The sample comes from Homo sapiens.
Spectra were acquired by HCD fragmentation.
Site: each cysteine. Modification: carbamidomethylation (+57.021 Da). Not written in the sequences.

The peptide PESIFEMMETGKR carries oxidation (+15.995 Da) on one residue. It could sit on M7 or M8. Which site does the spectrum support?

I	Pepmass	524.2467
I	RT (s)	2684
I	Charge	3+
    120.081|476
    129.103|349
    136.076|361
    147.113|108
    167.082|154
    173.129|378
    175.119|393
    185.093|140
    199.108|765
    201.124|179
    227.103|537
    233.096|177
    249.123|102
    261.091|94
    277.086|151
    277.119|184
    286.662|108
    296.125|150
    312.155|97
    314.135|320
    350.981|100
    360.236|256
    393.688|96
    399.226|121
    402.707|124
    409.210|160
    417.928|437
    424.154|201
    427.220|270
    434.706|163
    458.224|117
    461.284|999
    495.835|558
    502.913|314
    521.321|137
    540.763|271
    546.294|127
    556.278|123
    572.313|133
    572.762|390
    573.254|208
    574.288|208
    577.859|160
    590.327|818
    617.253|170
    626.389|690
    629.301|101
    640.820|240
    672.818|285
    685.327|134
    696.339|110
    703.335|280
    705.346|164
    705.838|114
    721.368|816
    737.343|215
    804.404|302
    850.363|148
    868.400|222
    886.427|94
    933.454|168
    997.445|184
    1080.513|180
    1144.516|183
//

Checked against y6 at 721.368 and b7 at 850.363: M7 fits, no fit for M8. The site is M7: PESIFEM[Oxidation]METGKR.

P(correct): 0.98
Peak labels:
imm F: 120.081
int SI-28: 173.129
y1: 175.119
a2: 199.108
int SI: 201.124
b2: 227.103
int ME-28: 233.096
int FE-28: 249.123
int ME: 261.091
int EM[Oxidation]: 277.086
int FE: 277.119
y5-18^2: 286.662
b3-18: 296.125
b3: 314.135
y3: 360.236
a4: 399.226
y7-64^2: 402.707
b4-18: 409.210
int FEM[Oxidation]: 424.154
b4: 427.220
y7^2: 434.706
y4: 461.284
precursor-64^3: 502.913
y9-64^2: 540.763
a5: 546.294
b5-18: 556.278
y5-18: 572.313
y9^2: 572.762
b5: 574.288
y5: 590.327
y10^2: 629.301
y11-64^2: 640.820
y11^2: 672.818
b6-18: 685.327
b6: 703.335
y12-64^2: 705.346
y6: 721.368
y12^2: 737.343
y7-64: 804.404
b7: 850.363
y7: 868.400
y8-64: 933.454
y8: 997.445
y9-64: 1080.513
y9: 1144.516